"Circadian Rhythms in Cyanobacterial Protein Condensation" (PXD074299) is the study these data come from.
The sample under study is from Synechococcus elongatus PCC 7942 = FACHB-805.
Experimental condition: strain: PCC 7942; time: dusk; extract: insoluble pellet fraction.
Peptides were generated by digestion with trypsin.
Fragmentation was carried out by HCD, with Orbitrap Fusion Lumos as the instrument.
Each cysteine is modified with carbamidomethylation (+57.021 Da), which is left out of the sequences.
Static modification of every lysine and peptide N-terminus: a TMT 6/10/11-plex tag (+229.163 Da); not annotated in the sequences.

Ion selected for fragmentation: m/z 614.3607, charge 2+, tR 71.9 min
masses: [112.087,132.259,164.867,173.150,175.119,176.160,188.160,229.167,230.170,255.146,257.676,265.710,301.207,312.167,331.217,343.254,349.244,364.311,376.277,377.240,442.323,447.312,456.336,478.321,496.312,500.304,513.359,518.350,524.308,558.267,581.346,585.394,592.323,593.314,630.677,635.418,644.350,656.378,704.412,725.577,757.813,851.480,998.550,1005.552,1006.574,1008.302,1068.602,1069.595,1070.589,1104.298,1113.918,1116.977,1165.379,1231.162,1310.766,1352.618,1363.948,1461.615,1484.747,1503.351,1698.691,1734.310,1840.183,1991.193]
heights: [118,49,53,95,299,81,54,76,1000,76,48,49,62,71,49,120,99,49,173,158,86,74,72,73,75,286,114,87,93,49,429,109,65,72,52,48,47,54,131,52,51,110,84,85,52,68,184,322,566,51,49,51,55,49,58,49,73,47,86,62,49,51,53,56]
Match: FFGEAAK
Posterior probability: 99%
Other contenders: none
Elemental formula: C53[13C]8H92N10[15N]2O14 | Calculated monoisotopic mass: 1226.7065 Da | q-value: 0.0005 | Source protein: Glucose-6-phosphate 1-dehydrogenase (zwf, P29686) | Position in protein: 142-148 | Order taken from the database: G3-E4
Identified fragments: [(230.170, "whole tag"), (349.244, "a1"), (376.277, "y1"), (377.240, "b1"), (447.312, "y2"), (496.312, "a2"), (518.350, "y3"), (524.308, "b2"), (704.412, "y5"), (851.480, "y6")]